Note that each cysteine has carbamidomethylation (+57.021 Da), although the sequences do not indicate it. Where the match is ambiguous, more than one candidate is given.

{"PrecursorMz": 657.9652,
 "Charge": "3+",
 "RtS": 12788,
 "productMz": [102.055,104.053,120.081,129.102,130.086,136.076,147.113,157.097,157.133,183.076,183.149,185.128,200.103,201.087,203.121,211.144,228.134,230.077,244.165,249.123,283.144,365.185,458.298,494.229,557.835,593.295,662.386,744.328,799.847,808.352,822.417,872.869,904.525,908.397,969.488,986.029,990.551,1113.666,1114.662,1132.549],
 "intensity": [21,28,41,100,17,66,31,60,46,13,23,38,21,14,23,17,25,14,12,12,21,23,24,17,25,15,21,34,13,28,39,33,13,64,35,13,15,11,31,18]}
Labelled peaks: [(147.113, "y1"), (365.185, "y3"), (494.229, "y4"), (593.295, "y5"), (744.328, "y12 2+"), (808.352, "y13 2+"), (908.397, "y15 2+"), (157.097, "b1"), (228.134, "b2"), (130.086, "y1-NH3"), (799.847, "y13-NH3 2+"), (129.102, "a1"), (183.076, "int AE-H2O"), (200.103, "int QA"), (201.087, "int AE"), (102.055, "imm. E"), (104.053, "imm. M"), (136.076, "imm. Y")]
Proposed sequence: [+43.0058]-LAEQAERYDEMVESMK
Certainty: confident
Molecular formula: C81H130N22O31S2; Bonds covered: 8 of 15; Source protein: 14-3-3 protein epsilon (YWHAE, P62258); Location: 13-28; Neutral mass: 1970.874 Da

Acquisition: Sample from Homo sapiens. Recorded for this sample: material: cell line; strain: KURAMOCHI. Proteins were cut into peptides with trypsin. MS/MS fragmentation: HCD.